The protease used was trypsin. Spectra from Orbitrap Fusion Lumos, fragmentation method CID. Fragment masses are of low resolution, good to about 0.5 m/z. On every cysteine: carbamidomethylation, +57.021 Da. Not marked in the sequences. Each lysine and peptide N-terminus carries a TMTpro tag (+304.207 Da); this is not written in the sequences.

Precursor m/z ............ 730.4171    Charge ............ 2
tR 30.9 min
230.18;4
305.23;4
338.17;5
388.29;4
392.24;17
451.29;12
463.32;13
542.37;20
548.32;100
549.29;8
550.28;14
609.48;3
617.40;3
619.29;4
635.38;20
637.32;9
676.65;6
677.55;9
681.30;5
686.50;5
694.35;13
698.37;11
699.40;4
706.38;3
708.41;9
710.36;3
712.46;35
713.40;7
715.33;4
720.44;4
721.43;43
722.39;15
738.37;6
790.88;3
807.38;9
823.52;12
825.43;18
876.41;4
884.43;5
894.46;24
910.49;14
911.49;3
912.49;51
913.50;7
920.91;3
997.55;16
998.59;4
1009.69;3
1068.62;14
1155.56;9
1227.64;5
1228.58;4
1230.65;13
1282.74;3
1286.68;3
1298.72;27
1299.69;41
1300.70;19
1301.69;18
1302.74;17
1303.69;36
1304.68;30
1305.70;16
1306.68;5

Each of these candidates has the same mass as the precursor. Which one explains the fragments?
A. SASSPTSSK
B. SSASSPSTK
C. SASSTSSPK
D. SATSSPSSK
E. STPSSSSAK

Select C (SASSTSSPK). Per candidate, the matched b and y ions number 10 for A, 8 for B, 16 for C, 8 for D and 6 for E.

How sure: high
Identified fragments: {"y2": 548.32, "b7": 912.49, "prec-18^2+": 721.43, "b7-18": 894.46, "y3": 635.38, "b6": 825.43, "b1": 392.24, "y7": 997.55, "y4": 722.39, "y6": 910.49, "y8": 1068.62, "b3": 550.28, "b2": 463.32, "y5": 823.52, "y1": 451.29, "b4": 637.32, "b6-18": 807.38, "y2 isotope": 549.29, "b7 isotope": 913.50, "b5": 738.37, "a7": 884.43, "y7 isotope": 998.59, "b5-18": 720.44, "b4-18": 619.29, "y6 isotope": 911.49, "y3-18": 617.40, "a5": 710.36}